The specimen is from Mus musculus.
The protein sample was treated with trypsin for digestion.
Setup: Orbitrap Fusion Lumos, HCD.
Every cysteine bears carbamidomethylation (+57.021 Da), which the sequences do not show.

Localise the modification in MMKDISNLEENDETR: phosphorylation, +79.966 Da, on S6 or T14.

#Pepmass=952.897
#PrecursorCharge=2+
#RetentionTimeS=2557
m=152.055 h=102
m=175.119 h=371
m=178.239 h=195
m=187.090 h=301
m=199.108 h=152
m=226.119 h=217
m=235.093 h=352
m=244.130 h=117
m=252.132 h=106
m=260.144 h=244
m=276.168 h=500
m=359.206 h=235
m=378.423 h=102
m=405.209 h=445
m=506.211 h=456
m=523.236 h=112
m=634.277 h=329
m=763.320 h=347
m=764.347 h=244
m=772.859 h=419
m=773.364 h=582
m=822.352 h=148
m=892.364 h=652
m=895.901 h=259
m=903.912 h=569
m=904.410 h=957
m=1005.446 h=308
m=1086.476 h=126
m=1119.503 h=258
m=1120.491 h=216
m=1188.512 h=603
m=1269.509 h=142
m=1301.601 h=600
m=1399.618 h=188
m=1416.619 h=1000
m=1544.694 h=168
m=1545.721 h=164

S6, not T14, is consistent with y2+ at 276.168, y3+ at 405.209 and y7+ at 892.364. It is on S6, making the peptide MMKDIS(ph)NLEENDETR.

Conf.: 99%
Peak assignments: 175.119 [y1+], 235.093 [a2+], 244.130 [internal KD], 260.144 [internal MK], 276.168 [y2+], 405.209 [y3+], 506.211 [b4+], 634.277 [y5+], 763.320 [y6+], 772.859 [y13-H3PO4++], 773.364 [y13-H3PO4++ M+1], 892.364 [y7+], 903.912 [precursor-H3PO4++], 904.410 [precursor-H3PO4++ M+1], 1005.446 [y8+], 1119.503 [y9+], 1188.512 [y10-H3PO4+], 1301.601 [y11-H3PO4+], 1416.619 [y12-H3PO4+]